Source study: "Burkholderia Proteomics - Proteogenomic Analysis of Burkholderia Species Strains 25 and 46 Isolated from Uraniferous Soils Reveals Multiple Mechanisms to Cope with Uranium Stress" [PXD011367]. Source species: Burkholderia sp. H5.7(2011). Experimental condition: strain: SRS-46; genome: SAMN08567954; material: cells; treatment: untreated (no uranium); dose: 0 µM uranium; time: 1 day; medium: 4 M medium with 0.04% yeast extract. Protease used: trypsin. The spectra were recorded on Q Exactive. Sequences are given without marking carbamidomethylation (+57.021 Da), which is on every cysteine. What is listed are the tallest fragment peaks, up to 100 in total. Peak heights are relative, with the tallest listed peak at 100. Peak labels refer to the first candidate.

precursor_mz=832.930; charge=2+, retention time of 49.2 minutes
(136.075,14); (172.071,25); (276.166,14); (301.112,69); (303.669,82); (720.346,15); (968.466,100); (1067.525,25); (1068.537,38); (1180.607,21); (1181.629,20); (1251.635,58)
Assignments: 276.17: y2, 720.35: y6, 968.47: y8, 1067.53: y9, 1180.61: y10, 1251.64: y11, 172.07: b2, 301.11: b3
Proposed peptide: NGEIALVFTTVDETR (very high)
Molecular formula: C72H117N19O26
Matched intensity: 68%
Backbone bonds with an ion: 8 of 14
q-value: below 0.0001
Precursor neutral mass: 1663.845 Da
Order not shown by the fragments: N1-G2, F8-T9, T10-E13, T14-R15